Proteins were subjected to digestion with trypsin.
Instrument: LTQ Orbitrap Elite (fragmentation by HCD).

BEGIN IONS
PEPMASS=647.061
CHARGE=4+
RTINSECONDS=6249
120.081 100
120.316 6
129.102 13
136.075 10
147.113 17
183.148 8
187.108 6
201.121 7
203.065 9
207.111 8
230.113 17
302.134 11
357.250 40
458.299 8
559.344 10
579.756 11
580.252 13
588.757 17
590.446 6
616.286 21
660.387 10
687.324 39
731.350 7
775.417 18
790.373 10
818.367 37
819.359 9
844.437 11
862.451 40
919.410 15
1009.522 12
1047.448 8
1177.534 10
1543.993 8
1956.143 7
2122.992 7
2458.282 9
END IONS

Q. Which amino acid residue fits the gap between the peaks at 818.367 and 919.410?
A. The residue mass of threonine (T) is 101.048, which matches the gap of 101.043.

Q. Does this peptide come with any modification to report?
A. No modification to report.

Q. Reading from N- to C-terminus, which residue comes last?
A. Residue: lysine (K).

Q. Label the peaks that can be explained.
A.
147.113 → y1 +K
357.250 → y3 +PI
458.299 → y4 +T
559.344 → y5 +T
660.387 → y6 +T
775.417 → y7 +D
862.451 → y8 +S
1009.522 → y9 +F
616.286 → b5
687.324 → b6 +A
818.367 → b7 +M
919.410 → b8 +T
588.757 → b10++ +QE
129.102 → y1-H2O
844.437 → y8-H2O
579.756 → b10-H2O++
580.252 → b10-NH3++
790.373 → a7
187.108 → VS internal
203.065 → SD internal
230.113 → TQ internal
302.134 → VSD internal
120.081 → immonium F

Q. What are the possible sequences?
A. ARMQEAMTQEVSDVFSDTTTPIK - 99%

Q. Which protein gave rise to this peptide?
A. Vinculin (VCL, P18206), residues 585 to 607.

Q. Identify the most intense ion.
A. The peak at m/z 120.081 is immonium F: the immonium ion of phenylalanine.